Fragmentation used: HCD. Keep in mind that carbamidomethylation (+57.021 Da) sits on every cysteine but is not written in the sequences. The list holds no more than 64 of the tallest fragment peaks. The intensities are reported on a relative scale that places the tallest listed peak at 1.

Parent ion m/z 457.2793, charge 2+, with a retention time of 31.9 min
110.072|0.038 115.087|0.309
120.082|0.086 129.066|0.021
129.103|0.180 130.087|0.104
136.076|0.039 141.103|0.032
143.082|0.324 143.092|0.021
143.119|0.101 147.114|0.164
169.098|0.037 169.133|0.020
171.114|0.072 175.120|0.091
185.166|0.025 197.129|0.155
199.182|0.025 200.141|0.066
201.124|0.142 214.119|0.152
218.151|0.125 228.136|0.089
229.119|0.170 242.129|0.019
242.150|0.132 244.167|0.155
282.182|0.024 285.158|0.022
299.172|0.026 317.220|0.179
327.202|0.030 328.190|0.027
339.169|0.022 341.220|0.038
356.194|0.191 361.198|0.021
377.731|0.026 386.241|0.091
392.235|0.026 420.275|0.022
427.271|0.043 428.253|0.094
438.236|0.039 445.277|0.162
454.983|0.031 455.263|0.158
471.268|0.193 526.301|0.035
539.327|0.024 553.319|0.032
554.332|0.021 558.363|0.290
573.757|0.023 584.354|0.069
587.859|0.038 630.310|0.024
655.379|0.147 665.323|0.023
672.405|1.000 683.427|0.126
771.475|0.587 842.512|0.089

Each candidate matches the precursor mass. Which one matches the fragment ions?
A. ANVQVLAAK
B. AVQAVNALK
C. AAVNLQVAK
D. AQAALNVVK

C, AAVNLQVAK. Matched b and y fragment ions: 4 for A, 5 for B, 12 for C and 3 for D.

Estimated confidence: near certain, 99%
Fragment matches:
m/z 147.114: y1
m/z 218.151: y2
m/z 317.220: y3
m/z 445.277: y4
m/z 558.363: y5
m/z 672.405: y6
m/z 771.475: y7
m/z 386.241: y7^2
m/z 842.512: y8
m/z 143.082: b2
m/z 242.150: b3
m/z 356.194: b4
m/z 129.103: y1-18
m/z 130.087: y1-17
m/z 200.141: y2-18
m/z 201.124: y2-17
m/z 427.271: y4-18
m/z 428.253: y4-17
m/z 655.379: y6-17
m/z 328.190: y6-17^2
m/z 377.731: y7-17^2
m/z 339.169: b4-17
m/z 115.087: a2
m/z 143.119: internal AV-28
m/z 171.114: internal AV
m/z 214.119: internal VN
m/z 228.136: internal NL
m/z 285.158: internal AVN
m/z 299.172: internal QVA
m/z 327.202: internal VNL
m/z 341.220: internal LQV
m/z 455.263: internal VNLQ